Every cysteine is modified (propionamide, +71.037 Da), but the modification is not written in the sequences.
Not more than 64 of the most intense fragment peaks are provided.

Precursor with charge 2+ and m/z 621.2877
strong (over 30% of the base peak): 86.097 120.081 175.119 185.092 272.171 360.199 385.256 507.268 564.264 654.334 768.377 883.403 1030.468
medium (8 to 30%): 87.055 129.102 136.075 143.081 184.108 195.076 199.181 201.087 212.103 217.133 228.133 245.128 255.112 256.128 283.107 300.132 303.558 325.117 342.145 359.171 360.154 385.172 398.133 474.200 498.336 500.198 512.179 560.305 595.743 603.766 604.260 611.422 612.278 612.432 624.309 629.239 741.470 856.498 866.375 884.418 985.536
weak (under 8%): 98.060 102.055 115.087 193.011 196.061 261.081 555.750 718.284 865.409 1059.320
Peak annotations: [(87.055, "a1"), (120.081, "immonium F"), (175.119, "y1"), (184.108, "a2"), (195.076, "b2-NH3"), (212.103, "b2"), (217.133, "PF-CO internal"), (245.128, "PF internal"), (342.145, "b3-NH3"), (359.171, "b3"), (360.154, "PFD internal"), (360.199, "y3"), (474.200, "b4"), (507.268, "y4"), (555.750, "y9-NH3++"), (564.264, "y9++"), (612.278, "prec-H2O++"), (654.334, "y5"), (718.284, "b6-NH3"), (768.377, "y6"), (866.375, "y7-NH3"), (883.403, "y7"), (1030.468, "y8")]
Suggested sequence: NPFDNFFGQR 99%
Precursor error: -1.3 ppm | Share of listed intensity explained: 50% | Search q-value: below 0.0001 | Protein match: DnaJ homolog subfamily B member 1 (DNAJB1, Q3MI00) | Residues: 110-119

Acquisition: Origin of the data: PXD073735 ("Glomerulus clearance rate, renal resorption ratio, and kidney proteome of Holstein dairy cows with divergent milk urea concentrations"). The biological source of the sample is Bos taurus. Digestion: trypsin. Instrument | Q Exactive HF.